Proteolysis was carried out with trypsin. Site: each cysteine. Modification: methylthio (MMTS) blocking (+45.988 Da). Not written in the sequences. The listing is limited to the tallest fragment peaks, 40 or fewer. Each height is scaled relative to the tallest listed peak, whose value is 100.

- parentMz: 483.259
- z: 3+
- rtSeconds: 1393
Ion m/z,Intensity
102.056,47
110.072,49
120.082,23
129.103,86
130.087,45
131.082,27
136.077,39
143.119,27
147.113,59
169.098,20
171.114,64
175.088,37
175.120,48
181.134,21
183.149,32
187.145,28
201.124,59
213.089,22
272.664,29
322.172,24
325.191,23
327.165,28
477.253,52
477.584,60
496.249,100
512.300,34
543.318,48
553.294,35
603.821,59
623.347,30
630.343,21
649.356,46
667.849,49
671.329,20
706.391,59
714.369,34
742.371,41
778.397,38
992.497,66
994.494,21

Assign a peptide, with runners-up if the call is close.
LGATIDVEHSHLR
Probability correct: 0.99

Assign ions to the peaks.
175.12 is y1, 512.30 is y4, 649.36 is y5, 778.40 is y6, 992.50 is y8, 553.29 is y9^2+, 603.82 is y10^2+, 667.85 is y12^2+, 171.11 is b2, 325.19 is b4-H2O, 143.12 is a2, 477.58 is prec-NH3^3+, 102.06 is E immonium, 110.07 is H immonium

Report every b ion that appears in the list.
b2.

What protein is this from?
GTP-binding protein GTR1 (GTR1, Q00582), residues 38 to 50.

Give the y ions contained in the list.
y1, y4, y5, y6, y8, y9, y10 and y12.